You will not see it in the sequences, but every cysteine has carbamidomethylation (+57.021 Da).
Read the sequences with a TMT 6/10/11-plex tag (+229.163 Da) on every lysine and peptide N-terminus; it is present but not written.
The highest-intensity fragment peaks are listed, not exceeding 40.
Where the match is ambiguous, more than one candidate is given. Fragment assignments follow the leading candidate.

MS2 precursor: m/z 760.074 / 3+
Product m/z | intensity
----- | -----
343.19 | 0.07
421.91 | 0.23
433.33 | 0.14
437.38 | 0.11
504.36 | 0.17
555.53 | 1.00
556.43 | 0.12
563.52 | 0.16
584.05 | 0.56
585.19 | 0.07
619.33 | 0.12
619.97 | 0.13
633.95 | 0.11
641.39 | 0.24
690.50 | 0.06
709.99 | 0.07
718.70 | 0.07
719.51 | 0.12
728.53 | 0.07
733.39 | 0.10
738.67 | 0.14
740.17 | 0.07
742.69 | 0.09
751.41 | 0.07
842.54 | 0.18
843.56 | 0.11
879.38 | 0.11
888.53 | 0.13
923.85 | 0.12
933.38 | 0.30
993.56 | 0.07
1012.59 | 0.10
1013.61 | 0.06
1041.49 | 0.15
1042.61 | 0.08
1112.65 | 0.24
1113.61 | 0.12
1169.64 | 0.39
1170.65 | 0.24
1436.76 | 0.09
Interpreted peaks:
555.53 y_10^2
584.05 y_11^2
1169.64 b_11
1170.65 b_11 iso1
1112.65 b_10
421.91 y_7^2
842.54 y_7
504.36 y_3
1041.49 b_9
433.33 y_2
1113.61 b_10 iso1
923.85 b_19^2
619.33 y_12^2
843.56 y_7 iso1
633.95 b_12^2
1012.59 y_9
1436.76 b_14
1042.61 b_9 iso1
718.70 b_14^2
728.53 y_6-17
709.99 b_14-18^2
690.50 b_13^2
Ranking:
* TGP[+15.9949]P[+15.9949]GP[+15.9949]SGIAGPP[+15.9949]GPP[+15.9949]GAAGK - 0.35
Measured neutral mass: 2277.200 Da

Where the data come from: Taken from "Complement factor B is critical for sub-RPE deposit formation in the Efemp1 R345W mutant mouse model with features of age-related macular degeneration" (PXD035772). The sample under study is from Mus musculus. Peptides were produced with trypsin as the protease. Fragment spectra were generated by CID and measured on Orbitrap Fusion Lumos. The fragment scans are low resolution (about ±0.5 m/z).